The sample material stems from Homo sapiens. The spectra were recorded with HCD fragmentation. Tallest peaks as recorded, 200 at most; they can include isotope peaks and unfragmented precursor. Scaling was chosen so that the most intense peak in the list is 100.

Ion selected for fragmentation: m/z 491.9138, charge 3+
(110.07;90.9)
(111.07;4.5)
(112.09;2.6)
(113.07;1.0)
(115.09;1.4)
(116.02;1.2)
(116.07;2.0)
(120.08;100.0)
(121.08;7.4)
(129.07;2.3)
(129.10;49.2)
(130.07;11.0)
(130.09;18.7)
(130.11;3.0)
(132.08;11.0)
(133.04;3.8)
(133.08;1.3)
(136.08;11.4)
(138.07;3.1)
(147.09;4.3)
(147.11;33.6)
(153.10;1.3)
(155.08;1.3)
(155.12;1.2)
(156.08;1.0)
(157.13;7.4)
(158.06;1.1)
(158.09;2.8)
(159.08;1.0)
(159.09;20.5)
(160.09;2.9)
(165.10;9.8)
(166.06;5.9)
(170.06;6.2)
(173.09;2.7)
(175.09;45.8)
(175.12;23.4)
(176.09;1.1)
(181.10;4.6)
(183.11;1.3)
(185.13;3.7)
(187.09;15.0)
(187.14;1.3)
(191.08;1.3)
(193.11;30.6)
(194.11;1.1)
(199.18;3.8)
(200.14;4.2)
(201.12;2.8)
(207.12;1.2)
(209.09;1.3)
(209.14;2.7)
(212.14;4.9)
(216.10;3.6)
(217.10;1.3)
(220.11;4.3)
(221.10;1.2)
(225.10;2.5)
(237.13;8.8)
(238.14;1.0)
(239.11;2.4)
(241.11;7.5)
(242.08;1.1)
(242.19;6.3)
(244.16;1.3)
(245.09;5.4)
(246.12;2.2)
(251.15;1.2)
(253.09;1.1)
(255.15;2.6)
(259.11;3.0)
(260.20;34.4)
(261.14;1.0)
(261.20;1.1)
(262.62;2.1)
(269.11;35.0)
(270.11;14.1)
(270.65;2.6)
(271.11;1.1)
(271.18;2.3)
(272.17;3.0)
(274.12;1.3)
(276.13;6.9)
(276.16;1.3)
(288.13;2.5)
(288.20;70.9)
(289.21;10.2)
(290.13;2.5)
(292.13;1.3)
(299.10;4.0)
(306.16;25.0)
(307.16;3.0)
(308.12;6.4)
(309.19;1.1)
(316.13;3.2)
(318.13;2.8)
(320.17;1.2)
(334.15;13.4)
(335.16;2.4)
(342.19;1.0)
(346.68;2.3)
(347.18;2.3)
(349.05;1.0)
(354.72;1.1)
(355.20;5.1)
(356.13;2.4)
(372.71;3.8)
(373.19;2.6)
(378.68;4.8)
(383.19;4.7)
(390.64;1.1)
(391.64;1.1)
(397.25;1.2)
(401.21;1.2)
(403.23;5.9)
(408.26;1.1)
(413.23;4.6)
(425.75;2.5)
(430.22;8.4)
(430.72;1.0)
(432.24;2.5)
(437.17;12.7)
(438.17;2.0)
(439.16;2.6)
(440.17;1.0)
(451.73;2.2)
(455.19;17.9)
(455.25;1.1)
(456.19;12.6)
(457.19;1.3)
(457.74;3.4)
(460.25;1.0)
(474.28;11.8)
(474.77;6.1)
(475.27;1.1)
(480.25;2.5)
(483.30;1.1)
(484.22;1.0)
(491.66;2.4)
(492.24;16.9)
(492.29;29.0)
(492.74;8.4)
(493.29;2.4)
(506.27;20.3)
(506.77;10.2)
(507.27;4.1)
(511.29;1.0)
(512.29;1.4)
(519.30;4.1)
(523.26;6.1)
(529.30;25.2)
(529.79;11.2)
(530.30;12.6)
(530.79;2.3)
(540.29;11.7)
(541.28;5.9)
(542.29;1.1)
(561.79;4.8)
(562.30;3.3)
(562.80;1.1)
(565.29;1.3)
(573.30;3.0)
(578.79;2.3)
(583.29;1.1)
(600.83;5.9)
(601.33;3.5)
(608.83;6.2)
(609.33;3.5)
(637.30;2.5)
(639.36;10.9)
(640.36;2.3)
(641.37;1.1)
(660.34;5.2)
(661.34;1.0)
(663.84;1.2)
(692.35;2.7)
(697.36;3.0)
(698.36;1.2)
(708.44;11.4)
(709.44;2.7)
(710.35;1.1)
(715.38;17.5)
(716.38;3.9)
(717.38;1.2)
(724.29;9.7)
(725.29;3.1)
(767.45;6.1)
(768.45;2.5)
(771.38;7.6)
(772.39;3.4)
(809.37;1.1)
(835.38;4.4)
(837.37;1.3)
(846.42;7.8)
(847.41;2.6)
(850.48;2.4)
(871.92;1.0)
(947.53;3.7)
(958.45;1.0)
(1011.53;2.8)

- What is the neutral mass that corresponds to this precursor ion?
  It comes to 1472.720 Da, via (m/z − 1.00728) × 3.

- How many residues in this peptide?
  Its length is 11 residues.

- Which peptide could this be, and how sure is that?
  1. FWEPM[Oxidation]KVHDIR (confidence 99%)

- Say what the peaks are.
  175.12: y1
288.20: y2
403.23: y3
540.29: y4
270.65: y4 2+
639.36: y5
767.45: y6
457.74: y7 2+
1011.53: y8
506.27: y8 2+
663.84: y10 2+
334.15: b2
835.38: b6
158.09: y1-NH3
271.18: y2-NH3
523.26: y4-NH3
850.48: y7-CH4SO
425.75: y7-CH4SO 2+
947.53: y8-CH4SO
474.28: y8-CH4SO 2+
561.79: y9-H2O 2+
771.38: b6-CH4SO
306.16: a2
373.19: internal PM[Oxidation]K
110.07: Imm-H
112.09: Imm-R-NH3
120.08: Imm-F
159.09: Imm-W
111.07: Imm-H isotope
121.08: Imm-F isotope
160.09: Imm-W isotope
289.21: y2 isotope
307.16: a2 isotope
335.16: b2 isotope
474.77: y8-CH4SO 2+ isotope
506.77: y8 2+ isotope
507.27: y8 2+ 2nd isotope
562.30: y9-H2O 2+ isotope
562.80: y9-H2O 2+ 2nd isotope
640.36: y5 isotope
641.37: y5 2nd isotope

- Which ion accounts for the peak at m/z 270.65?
  It is y4 2+ at m/z 270.65: the last 4 residues (HDIR), charge 2+.

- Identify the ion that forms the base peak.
  It is Imm-F at m/z 120.08: the immonium ion of phenylalanine.

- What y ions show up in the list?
  y1, y2, y3, y4, y5, y6, y7, y8 and y10.

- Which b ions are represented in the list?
  b2 and b6.